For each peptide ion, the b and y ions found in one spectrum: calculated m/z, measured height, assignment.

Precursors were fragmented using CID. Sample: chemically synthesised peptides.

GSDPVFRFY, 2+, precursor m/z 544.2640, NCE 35
[182.081, 70] y1
[260.088, 70] b3
[329.150, 130] y2
[357.140, 30] b4
[414.724, 999] y6^2+
[453.727, 130] b8^2+
[456.209, 120] b5
[472.237, 390] y7^2+
[485.251, 220] y3
[515.753, 10] y8^2+
[603.277, 160] b6
[632.319, 260] y4
[731.388, 70] y5
[759.378, 160] b7
[828.440, 509] y6
[906.447, 210] b8
[943.467, 60] y7

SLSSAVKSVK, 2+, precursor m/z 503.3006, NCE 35
[147.113, 20] y1
[201.123, 200] b2
[246.181, 20] y2
[288.155, 60] b3
[316.211, 30] y6^2+
[333.213, 130] y3
[359.727, 50] y7^2+
[403.243, 949] y8^2+
[446.225, 40] b5
[459.785, 110] y9^2+
[461.308, 110] y4
[545.293, 40] b6
[560.377, 180] y5
[631.414, 170] y6
[673.388, 20] b7
[718.446, 270] y7
[760.420, 30] b8
[805.478, 999] y8
[859.488, 90] b9

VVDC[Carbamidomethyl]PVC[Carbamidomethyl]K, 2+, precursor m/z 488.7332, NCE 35
[147.113, 30] y1
[199.144, 230] b2
[307.143, 40] y2
[314.171, 60] b3
[389.665, 60] y6^2+
[439.199, 50] y7^2+
[474.202, 60] b4
[503.265, 120] y4
[663.295, 120] y5
[670.323, 20] b6
[778.322, 999] y6
[830.354, 70] b7
[877.391, 30] y7

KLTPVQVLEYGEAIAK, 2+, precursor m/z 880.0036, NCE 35
[331.234, 50] y3
[343.234, 160] b3
[402.271, 160] y4
[440.287, 20] b4
[497.266, 30] y9^2+
[504.808, 30] b9^2+
[531.314, 50] y5
[539.355, 60] b5
[588.335, 180] y6
[610.830, 20] y11^2+
[614.850, 40] b11^2+
[660.364, 90] y12^2+
[667.414, 80] b6
[679.372, 80] b12^2+
[708.890, 140] y13^2+
[714.890, 110] b13^2+
[751.398, 390] y7
[759.414, 529] y14^2+
[766.482, 220] b7
[806.951, 100] b15^2+
[815.956, 110] y15^2+
[993.525, 500] y9
[1008.609, 170] b9
[1092.594, 260] y10
[1171.672, 70] b10
[1220.652, 190] y11
[1228.694, 30] b11
[1319.721, 40] y12
[1357.736, 160] b12
[1416.773, 999] y13
[1428.773, 160] b13
[1517.821, 250] y14
[1541.857, 220] b14
[1612.895, 140] b15
[1630.905, 100] y15

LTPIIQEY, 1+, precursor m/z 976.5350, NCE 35
[425.276, 30] b4
[439.182, 50] y3
[538.360, 100] b5
[552.266, 70] y4
[665.350, 20] y5
[666.419, 120] b6
[762.403, 999] y6
[795.461, 320] b7

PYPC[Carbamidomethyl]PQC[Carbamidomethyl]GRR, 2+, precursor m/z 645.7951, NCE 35
[261.123, 32] b2
[387.195, 32] y6^2+
[515.737, 999] y8^2+
[518.207, 32] b4
[548.272, 32] y4
[597.269, 258] y9^2+
[615.260, 210] b5
[773.384, 81] y6
[933.414, 16] y7
[1030.467, 81] y8
[1116.471, 161] b9

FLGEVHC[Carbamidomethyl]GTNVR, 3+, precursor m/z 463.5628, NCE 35
[261.160, 80] b2
[422.195, 10] b7^2+
[471.732, 20] y8^2+
[564.764, 999] y10^2+
[621.306, 80] y11^2+

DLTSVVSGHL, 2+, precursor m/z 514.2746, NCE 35
[229.118, 410] b2
[269.161, 60] y2
[326.182, 230] y3
[330.166, 140] b3
[400.219, 160] y8^2+
[413.214, 400] y4
[417.198, 50] b4
[448.727, 999] b9^2+
[456.761, 200] y9^2+
[611.351, 130] y6
[615.335, 220] b6
[698.383, 270] y7
[702.367, 130] b7
[799.431, 519] y8
[896.447, 400] b9

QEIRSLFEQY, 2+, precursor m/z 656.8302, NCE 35
[258.108, 151] b2
[310.140, 409] y2
[371.193, 61] b3
[437.743, 45] b7^2+
[439.182, 227] y3
[502.264, 197] b8^2+
[527.294, 166] b4
[528.280, 45] y8^2+
[566.293, 999] b9^2+
[586.251, 394] y4
[614.326, 45] b5
[699.335, 45] y5
[727.410, 500] b6
[786.367, 91] y6
[874.478, 711] b7
[942.468, 136] y7
[1003.521, 620] b8
[1055.552, 166] y8
[1131.579, 61] b9